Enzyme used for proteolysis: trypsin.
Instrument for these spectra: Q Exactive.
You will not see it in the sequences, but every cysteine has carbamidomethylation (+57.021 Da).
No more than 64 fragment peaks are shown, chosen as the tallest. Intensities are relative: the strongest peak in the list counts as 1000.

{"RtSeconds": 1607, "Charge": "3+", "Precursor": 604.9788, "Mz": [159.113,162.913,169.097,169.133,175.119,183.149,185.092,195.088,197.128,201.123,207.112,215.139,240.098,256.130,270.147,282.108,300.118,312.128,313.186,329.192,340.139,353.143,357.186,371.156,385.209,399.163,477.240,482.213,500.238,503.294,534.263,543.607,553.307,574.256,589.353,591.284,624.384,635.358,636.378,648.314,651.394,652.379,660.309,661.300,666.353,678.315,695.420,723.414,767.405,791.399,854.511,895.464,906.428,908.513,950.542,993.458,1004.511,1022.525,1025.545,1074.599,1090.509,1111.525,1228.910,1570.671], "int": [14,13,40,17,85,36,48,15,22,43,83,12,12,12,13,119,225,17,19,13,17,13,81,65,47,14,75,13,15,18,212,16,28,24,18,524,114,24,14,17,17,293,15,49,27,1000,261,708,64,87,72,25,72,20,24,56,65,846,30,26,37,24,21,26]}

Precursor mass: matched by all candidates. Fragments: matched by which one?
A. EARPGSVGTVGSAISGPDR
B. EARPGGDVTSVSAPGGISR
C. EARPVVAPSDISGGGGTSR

C

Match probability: 0.99
Interpreted peaks: internal AP 169.10 | internal PV-CO 169.13 | y1 175.12 | internal PS 185.09 | internal PV 197.13 | internal IS 201.12 | internal APS 256.13 | internal PSD-H2O 282.11 | internal PSD 300.12 | a3 329.19 | b3 357.19 | internal APSD 371.16 | y5 477.24 | y6 534.26 | b5 553.31 | y7-NH3 574.26 | y7 591.28 | a6 624.38 | b6 652.38 | y8-H2O 660.31 | y8 678.32 | a7 695.42 | b7 723.41 | y9 791.40 | y10 906.43 | y11 993.46 | b10-H2O 1004.51 | b10 1022.53 | y12 1090.51